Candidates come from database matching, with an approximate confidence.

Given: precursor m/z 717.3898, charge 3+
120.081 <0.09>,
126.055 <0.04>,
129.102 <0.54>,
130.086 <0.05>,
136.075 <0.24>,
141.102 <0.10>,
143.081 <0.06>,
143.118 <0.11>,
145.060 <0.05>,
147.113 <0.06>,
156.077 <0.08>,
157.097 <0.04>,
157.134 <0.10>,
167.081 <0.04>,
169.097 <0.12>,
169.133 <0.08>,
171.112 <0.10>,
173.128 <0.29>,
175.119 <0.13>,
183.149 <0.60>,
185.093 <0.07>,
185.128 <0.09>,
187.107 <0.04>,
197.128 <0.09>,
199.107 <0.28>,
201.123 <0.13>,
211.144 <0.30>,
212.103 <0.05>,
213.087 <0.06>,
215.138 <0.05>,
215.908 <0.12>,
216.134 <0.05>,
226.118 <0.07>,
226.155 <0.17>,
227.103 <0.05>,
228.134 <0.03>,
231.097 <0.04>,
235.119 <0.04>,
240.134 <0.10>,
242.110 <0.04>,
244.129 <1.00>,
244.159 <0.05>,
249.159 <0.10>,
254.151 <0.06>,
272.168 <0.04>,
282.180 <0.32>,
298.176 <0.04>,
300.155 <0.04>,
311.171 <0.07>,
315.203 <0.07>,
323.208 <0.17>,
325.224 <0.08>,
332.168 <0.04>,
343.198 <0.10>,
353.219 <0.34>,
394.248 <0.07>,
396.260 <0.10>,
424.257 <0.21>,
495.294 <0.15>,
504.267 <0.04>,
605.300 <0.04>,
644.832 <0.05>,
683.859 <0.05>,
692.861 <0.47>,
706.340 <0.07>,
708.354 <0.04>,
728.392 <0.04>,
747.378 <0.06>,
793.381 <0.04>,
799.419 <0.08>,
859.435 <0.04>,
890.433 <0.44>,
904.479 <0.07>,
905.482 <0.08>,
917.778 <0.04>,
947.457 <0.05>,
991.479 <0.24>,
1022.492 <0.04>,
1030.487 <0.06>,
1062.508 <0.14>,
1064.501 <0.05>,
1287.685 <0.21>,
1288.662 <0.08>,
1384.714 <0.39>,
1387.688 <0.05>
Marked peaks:
  175.12 y1 +R
  605.30 y6
  706.34 y7 +T
  793.38 y8 +S
  890.43 y9 +P
  991.48 y10 +T
  1062.51 y11 +A
  1384.71 y14 +PPK
  692.86 y14++
  799.42 y17++ +AAA
  904.48 y19++ +PI
  145.06 b2 +SG
  244.13 b3 +V
  343.20 b4 +V
  683.86 y14-H2O++
  226.12 b3-H2O
  216.13 a3
  315.20 a4
  240.13 internal-AAP
  282.18 internal-PIA
  311.17 internal-AAAP
  323.21 internal-PPK
  353.22 internal-GVVP
  424.26 internal-PIAAA
  495.29 internal-PPKAT
Proposed peptide: SGVVPIAAAPPKATPSTSAGQSR
Certainty: almost certain
Modified residues: none
Chemical formula: C92H156N28O31
Calculated mass: 2149.1491 Da
Measured neutral mass: 2149.148 Da
Stretches of unproven order: S1-G2, P5-I6, P10-K12, S18-S22

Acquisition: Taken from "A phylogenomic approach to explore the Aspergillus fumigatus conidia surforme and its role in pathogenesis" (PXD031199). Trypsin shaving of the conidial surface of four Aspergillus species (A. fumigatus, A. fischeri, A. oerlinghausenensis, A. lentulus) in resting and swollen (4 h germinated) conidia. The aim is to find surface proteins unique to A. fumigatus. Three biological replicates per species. Conditions of this sample: material: conidial surface peptides (trypsin shaving); medium: potato dextrose agar. The proteins underwent trypsin digestion. MS instrument: Q Exactive HF.